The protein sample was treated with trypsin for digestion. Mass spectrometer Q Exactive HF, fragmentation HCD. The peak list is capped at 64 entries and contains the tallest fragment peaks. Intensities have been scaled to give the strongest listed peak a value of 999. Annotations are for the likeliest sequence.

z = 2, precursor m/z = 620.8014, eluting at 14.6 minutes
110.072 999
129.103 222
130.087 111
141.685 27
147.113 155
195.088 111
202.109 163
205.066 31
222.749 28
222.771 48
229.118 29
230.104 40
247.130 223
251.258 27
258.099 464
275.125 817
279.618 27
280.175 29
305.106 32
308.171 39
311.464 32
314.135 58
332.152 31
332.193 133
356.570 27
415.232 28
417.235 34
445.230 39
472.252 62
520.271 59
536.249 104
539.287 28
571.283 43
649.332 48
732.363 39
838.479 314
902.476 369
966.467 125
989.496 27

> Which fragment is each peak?
147.113: y1
332.193: y3
536.249: y5
649.332: y6
966.467: y9
275.125: b2
445.230: b4
129.103: y1-18
130.087: y1-17
415.232: y4-64
472.252: y5-64
902.476: y9-64
314.135: b3-18
247.130: a2
417.235: a4
195.088: int(HG)
205.066: int(GM[+15.9949])
308.171: int(HGI)
110.072: H immonium

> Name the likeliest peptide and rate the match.
HHGIM[+15.9949]IGM[+15.9949]GQK [0.99]

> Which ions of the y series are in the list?
y1, y3, y5, y6 and y9.

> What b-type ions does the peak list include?
b2 and b4.

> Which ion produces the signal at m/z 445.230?
Peak at m/z 445.230, assigned b4: the first 4 residues (HHGI), charge 1+.